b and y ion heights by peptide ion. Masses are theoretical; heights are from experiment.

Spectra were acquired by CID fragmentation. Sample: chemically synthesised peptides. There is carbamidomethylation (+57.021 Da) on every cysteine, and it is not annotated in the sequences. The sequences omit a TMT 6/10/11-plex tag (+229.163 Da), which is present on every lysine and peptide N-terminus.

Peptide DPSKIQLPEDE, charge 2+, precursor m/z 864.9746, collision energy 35
[345.197, 38] <b1>
[489.183, 29] <y4>
[500.316, 16] <b5++>
[529.282, 1] <b3>
[564.345, 98] <b6++>
[602.267, 9] <y5>
[620.887, 92] <b7++>
[669.413, 5] <b8++>
[692.880, 3] <y10++>
[733.935, 28] <b9++>
[791.448, 100] <b10++>
[886.540, 9] <b4>
[999.624, 16] <b5>
[1127.682, 29] <b6>
[1200.667, 2] <y8>
[1240.767, 51] <b7>
[1384.752, 52] <y10>

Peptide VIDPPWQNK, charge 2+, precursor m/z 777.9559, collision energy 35
[376.276, 4] <y1>
[442.323, 5] <b2>
[490.319, 2] <y2>
[499.785, 4] <y6++>
[557.350, 89] <b3>
[618.377, 2] <y3>
[804.457, 3] <y4>
[901.509, 2] <y5>
[998.562, 100] <y6>
[1065.593, 1] <b7>
[1113.589, 3] <y7>
[1179.636, 2] <b8>

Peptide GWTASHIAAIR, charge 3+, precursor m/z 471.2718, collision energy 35
[175.119, 5] <y1>
[287.192, 1] <b1>
[288.203, 2] <y2>
[340.714, 20] <y6++>
[359.240, 12] <y3>
[384.230, 14] <y7++>
[419.748, 3] <y8++>
[430.277, 100] <y4>
[435.227, 63] <b6++>
[491.769, 26] <b7++>
[527.288, 17] <b8++>
[543.361, 73] <y5>
[563.312, 16] <y10++>
[574.319, 7] <b3>
[619.348, 3] <b10++>
[645.356, 22] <b4>
[680.420, 8] <y6>
[732.388, 38] <b5>
[767.452, 5] <y7>
[869.447, 4] <b6>

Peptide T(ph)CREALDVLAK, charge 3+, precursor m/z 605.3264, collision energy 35
[364.162, 11] <b3++>
[376.276, 39] <y1>
[411.184, 8] <b1>
[428.683, 16] <b4++>
[447.313, 60] <y2>
[464.201, 31] <b5++>
[479.810, 1] <y7++>
[520.744, 22] <b6++>
[544.332, 3] <y8++>
[560.397, 52] <y3>
[571.215, 6] <b2>
[578.257, 100] <b7++>
[622.382, 5] <y9++>
[627.791, 69] <b8++>
[659.465, 55] <y4>
[684.333, 43] <b9++>
[702.398, 36] <y10++>
[719.852, 37] <b10++>
[727.316, 3] <b3>
[774.492, 20] <y5>
[887.576, 8] <y6>
[927.396, 1] <b5>
[958.613, 9] <y7>
[1040.480, 1] <b6>
[1087.656, 3] <y8>

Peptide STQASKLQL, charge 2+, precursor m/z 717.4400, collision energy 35
[317.202, 6] <b1>
[418.250, 5] <b2>
[508.819, 1] <y7++>
[531.321, 35] <b6++>
[546.308, 9] <b3>
[559.343, 2] <y8++>
[587.863, 53] <b7++>
[617.346, 10] <b4>
[651.893, 100] <b8++>
[704.378, 5] <b5>
[730.502, 5] <y4>
[817.534, 12] <y5>
[888.572, 13] <y6>
[1016.630, 8] <y7>
[1061.635, 2] <b6>
[1117.678, 9] <y8>
[1174.720, 3] <b7>

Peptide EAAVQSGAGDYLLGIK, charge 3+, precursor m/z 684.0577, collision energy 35
[359.213, 7] <b1>
[376.276, 100] <y1>
[430.250, 4] <b2>
[468.310, 3] <y6++>
[489.360, 55] <y2>
[501.287, 7] <b3>
[525.823, 3] <y7++>
[546.381, 89] <y3>
[589.853, 7] <y9++>
[600.355, 15] <b4>
[618.363, 44] <y10++>
[659.465, 46] <y4>
[661.880, 31] <y11++>
[725.909, 4] <y12++>
[728.414, 20] <b5>
[772.549, 23] <y5>
[810.962, 13] <y14++>
[815.446, 31] <b6>
[846.480, 4] <y15++>
[872.468, 4] <b7>
[935.613, 1] <y6>
[943.505, 3] <b8>
[1050.640, 1] <y7>
[1115.553, 6] <b10>
[1278.616, 3] <b11>

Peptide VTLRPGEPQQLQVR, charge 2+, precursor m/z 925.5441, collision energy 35
[329.239, 10] <b1>
[402.246, 2] <y3>
[430.286, 11] <b2>
[491.798, 1] <b7++>
[499.275, 1] <y8++>
[515.330, 5] <y4>
[543.370, 10] <b3>
[604.353, 2] <b9++>
[643.389, 3] <y5>
[654.363, 12] <y11++>
[668.383, 15] <b10++>
[699.471, 22] <b4>
[710.905, 11] <y12++>
[724.925, 14] <b11++>
[761.428, 5] <y13++>
[788.954, 34] <b12++>
[838.488, 28] <b13++>
[853.546, 7] <b6>
[868.500, 100] <y7>
[982.588, 66] <b7>
[997.543, 2] <y8>
[1054.564, 3] <y9>
[1151.617, 70] <y10>
[1207.700, 5] <b9>
[1307.718, 3] <y11>
[1335.758, 4] <b10>
[1420.802, 3] <y12>
[1448.842, 4] <b11>
[1576.901, 3] <b12>
[1675.969, 13] <b13>

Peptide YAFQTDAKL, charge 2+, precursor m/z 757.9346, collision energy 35
[338.216, 1] <y4++>
[393.234, 21] <b1>
[452.769, 3] <y6++>
[464.271, 21] <b2>
[489.360, 50] <y2>
[560.397, 100] <y3>
[561.821, 17] <y8++>
[611.339, 27] <b3>
[675.424, 14] <y4>
[692.387, 71] <b8++>
[739.398, 55] <b4>
[776.472, 15] <y5>
[840.445, 5] <b5>
[904.530, 15] <y6>
[955.472, 93] <b6>
[1026.509, 6] <b7>
[1051.599, 23] <y7>
[1122.636, 28] <y8>

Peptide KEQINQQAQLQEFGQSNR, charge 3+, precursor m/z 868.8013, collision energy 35
[358.739, 7] <b2++>
[376.194, 2] <y3>
[422.768, 7] <b3++>
[479.310, 5] <b4++>
[504.252, 2] <y4>
[536.332, 10] <b5++>
[561.274, 10] <y5>
[587.428, 5] <b1>
[600.361, 17] <b6++>
[639.315, 5] <y11++>
[664.390, 32] <b7++>
[699.909, 24] <b8++>
[703.345, 7] <y12++>
[708.342, 20] <y6>
[716.471, 7] <b2>
[763.938, 44] <b9++>
[767.374, 5] <y13++>
[820.480, 22] <b10++>
[824.395, 32] <y14++>
[837.385, 100] <y7>
[844.529, 12] <b3>
[884.510, 10] <b11++>
[949.031, 17] <b12++>
[957.613, 5] <b4>
[965.444, 17] <y8>
[1022.565, 10] <b13++>
[1051.076, 5] <b14++>
[1071.656, 7] <b5>
[1078.528, 15] <y9>
[1115.105, 5] <b15++>
[1158.621, 2] <b16++>
[1199.715, 5] <b6>
[1206.586, 15] <y10>
[1215.642, 15] <b17++>
[1277.623, 10] <y11>
[1398.811, 5] <b8>
[1405.682, 2] <y12>

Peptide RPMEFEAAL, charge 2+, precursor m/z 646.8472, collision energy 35
[203.139, 1] <y2>
[372.207, 6] <b4++>
[386.271, 5] <b1>
[445.741, 6] <b5++>
[510.263, 36] <b6++>
[545.781, 45] <b7++>
[581.300, 100] <b8++>
[614.365, 1] <b3>
[743.407, 4] <b4>
[890.476, 2] <b5>
[907.423, 2] <y8>
[1019.518, 7] <b6>
[1090.555, 7] <b7>
[1161.592, 3] <b8>